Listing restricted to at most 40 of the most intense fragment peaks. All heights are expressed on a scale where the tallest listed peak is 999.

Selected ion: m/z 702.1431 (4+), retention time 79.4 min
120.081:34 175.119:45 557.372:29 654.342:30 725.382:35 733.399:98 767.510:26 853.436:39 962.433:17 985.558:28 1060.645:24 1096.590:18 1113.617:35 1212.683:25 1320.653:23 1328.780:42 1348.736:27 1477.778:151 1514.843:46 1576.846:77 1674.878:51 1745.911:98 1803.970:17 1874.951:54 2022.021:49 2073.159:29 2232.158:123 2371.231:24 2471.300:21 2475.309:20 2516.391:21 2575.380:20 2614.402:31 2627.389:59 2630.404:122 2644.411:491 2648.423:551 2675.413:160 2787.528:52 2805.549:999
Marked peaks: {"y1 +R": 175.119, "y6": 733.399, "y11": 1328.780, "y13 +GE": 1514.843, "y14 +C[+57.0215]": 1674.878, "y15 +A": 1745.911, "y16 +E": 1874.951, "y17 +F": 2022.021, "y19 +PL": 2232.158, "b6": 1060.645, "b9 +AC[+57.0215]G": 1348.736, "b10 +E": 1477.778, "b11 +V": 1576.846, "b13 +VQ": 1803.970, "b15 +IR": 2073.159, "y8-NH3": 985.558, "y9-NH3": 1113.617, "y10-NH3": 1212.683, "y20-NH3": 2371.231, "b2-NH3": 557.372, "b4-NH3": 767.510, "b20-NH3": 2614.402, "precursor": 2805.549, "Imm-F": 120.081}
Top hit: [+304.2071]-LRPLFEAC[+57.0215]GEVVQIRPIFSNR
Certainty: high
Modifications: a TMTpro tag on the N-terminus and carbamidomethylation on C8; Calculated mass: 2804.5444 Da; Mass error: -0.4 ppm; Intensity explained: 56%; Backbone bonds with an ion: 12 of 20; Protein: Spliceosome associated factor 3, U4/U6 recycling protein (Sart3, D3ZAS8); Precursor neutral mass: 2804.543 Da; Residues the ladder does not order: L1-R2, P3-L4, V12-Q13, I14-R15, P16-N20

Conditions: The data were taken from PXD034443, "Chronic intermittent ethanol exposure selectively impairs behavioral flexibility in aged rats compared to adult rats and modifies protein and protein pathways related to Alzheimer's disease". Organism(s): Rattus norvegicus. Conditions of this sample: material: hippocampus; time: aged (70 weeks old at start); tmt mix: ethanol gavage and water gavage rats; fraction: 20. Digested with trypsin. The instrument was Q Exactive HF.